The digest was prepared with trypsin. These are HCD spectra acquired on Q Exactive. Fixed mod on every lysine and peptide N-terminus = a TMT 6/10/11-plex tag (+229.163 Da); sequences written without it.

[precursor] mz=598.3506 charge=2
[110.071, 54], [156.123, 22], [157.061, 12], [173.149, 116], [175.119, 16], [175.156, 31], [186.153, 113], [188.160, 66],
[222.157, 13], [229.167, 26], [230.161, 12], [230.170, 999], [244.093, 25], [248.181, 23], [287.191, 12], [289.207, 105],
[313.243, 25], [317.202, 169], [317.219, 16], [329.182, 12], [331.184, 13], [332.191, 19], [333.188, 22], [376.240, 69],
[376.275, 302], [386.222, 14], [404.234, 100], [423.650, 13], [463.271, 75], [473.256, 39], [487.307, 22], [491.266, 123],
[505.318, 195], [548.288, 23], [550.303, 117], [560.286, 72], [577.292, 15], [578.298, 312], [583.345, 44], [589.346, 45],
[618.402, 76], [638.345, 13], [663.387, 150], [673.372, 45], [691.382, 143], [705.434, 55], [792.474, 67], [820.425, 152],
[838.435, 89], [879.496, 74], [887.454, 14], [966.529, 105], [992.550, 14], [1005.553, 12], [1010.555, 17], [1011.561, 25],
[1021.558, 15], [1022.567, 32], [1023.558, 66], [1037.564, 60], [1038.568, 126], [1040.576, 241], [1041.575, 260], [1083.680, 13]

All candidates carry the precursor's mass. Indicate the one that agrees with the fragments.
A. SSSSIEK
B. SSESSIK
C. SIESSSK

A
The counts of b and y ions that match are 11 for A, 6 for B and 4 for C.

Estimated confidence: very strong, 99%
Fragment matches: 230.170 [cleaved tag], 289.207 [a1], 317.202 [b1], 376.240 [a2], 376.275 [y1], 386.222 [b2-H2O], 404.234 [b2], 463.271 [a3], 473.256 [b3-H2O], 487.307 [y2-H2O], 491.266 [b3], 505.318 [y2], 550.303 [a4], 560.286 [b4-H2O], 578.298 [b4], 589.346 [p-H2O++], 618.402 [y3], 663.387 [a5], 673.372 [b5-H2O], 691.382 [b5], 705.434 [y4], 820.425 [b6], 879.496 [y6]